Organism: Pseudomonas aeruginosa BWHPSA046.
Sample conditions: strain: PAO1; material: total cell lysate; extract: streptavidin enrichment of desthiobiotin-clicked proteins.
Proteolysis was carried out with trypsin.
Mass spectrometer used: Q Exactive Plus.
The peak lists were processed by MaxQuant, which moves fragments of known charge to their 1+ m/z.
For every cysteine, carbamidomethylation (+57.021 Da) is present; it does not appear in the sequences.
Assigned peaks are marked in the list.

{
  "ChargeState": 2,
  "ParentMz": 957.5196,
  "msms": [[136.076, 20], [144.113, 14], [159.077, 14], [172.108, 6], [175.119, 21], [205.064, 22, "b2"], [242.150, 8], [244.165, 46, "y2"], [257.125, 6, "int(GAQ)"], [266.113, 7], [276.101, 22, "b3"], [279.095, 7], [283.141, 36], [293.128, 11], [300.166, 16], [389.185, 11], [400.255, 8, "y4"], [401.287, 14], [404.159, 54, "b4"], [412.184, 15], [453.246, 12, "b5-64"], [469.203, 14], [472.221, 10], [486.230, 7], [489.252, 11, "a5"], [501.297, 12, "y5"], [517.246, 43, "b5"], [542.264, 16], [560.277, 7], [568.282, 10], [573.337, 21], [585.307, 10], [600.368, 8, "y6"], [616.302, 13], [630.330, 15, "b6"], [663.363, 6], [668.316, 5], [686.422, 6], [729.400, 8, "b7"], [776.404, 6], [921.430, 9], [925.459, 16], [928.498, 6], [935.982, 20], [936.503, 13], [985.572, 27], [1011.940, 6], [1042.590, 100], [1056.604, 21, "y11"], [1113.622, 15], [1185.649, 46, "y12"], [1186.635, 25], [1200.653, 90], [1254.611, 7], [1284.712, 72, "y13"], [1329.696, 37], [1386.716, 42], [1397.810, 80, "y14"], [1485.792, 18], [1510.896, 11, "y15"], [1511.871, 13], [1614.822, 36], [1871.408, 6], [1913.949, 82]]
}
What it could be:
1) M(ox)GAQILVEGNTAIVTGVPK, 0.99
Elemental formula: C83H144N22O27S; Calculated monoisotopic mass: 1913.0292 Da; Share of listed intensity explained: 36%; Cleavages seen: 11 of 18; Protein's organism: Pseudomonas aeruginosa; Measured neutral mass: 1913.025 Da; Stretches of unproven order: M1-G2, G9-I13, G16-V17, P18-K19